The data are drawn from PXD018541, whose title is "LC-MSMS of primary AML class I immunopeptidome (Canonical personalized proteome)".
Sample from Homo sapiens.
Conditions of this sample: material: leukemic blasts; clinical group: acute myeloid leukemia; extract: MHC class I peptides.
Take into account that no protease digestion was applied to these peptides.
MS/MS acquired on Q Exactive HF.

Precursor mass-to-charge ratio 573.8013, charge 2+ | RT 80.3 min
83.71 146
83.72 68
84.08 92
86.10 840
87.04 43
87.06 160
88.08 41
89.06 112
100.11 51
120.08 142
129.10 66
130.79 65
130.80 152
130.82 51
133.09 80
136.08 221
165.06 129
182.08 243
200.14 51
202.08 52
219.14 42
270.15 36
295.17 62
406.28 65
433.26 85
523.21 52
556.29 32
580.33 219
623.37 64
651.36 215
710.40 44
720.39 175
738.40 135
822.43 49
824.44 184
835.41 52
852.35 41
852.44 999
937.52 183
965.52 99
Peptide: RYIFASNLY
Match probability: 99%
Next best: none in contention
Mods: none
Chemical formula: C55H79N13O14
Calculated mass: 1145.5869 Da
Error: +1.0 ppm
Cleavages seen: 6 of 8
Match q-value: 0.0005
Explained peaks: 86.10 L/I immonium | 87.06 N immonium | 120.08 F immonium | 136.08 Y immonium | 182.08 y1 | 202.08 internal SN | 295.17 y2 | 433.26 b3 | 580.33 b4 | 623.37 a5 | 651.36 b5 | 720.39 b6-18 | 738.40 b6 | 824.44 a7 | 835.41 b7-17 | 852.44 b7 | 937.52 a8 | 965.52 b8